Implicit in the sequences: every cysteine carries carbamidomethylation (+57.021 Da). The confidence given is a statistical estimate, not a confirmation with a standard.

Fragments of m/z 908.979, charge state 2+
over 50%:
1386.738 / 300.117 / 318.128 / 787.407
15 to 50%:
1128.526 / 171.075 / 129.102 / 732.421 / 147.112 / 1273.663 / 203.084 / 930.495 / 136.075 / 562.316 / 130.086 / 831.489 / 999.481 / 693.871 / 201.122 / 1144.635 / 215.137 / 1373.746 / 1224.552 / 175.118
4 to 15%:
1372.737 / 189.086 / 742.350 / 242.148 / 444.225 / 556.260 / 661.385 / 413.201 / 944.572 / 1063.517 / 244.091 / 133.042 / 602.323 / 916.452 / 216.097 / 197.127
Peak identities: 147.112 y1 +K; 562.316 y5; 661.385 y6 +V; 732.421 y7 +A; 831.489 y8 +V; 944.572 y9 +L; 1386.738 y13; 693.871 y13²⁺; 189.086 b2 +ST; 318.128 b3 +E; 129.102 y1-H2O; 130.086 y1-NH3; 171.075 b2-H2O; 300.117 b3-H2O; 413.201 b4-H2O; 216.097 int(SQ); 242.148 int(QI); 556.260 int(PTDEL)
Assignment: STELPTDELVAVSSQIK - near certain
Mods: none
Elemental formula: C78H133N19O30
Calculated mass: 1815.9466 Da
Explained intensity: 56%
Bond coverage: 9 of 16
Protein match: Extended synaptotagmin 1 (ESYT1, A0A671Y6R8)
Position in protein: 1296-1312
Observed mass: 1815.943 Da
Order taken from the database: S1-T2, P5-E8, S13-I16
Another precursor seems to contribute: AYHEQLSVAEITSACFEPANQMVK (3+), giving 742.350 b6; 787.407 y7; 916.452 y8; 999.481 b9; 1063.517 y9; 1128.526 b10

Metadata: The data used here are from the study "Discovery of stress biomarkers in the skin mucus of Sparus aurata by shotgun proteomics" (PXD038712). Sample: Sparus aurata. The sample: material: skin mucus; treatment: hypoxia. Protease: trypsin. Run on Q Exactive.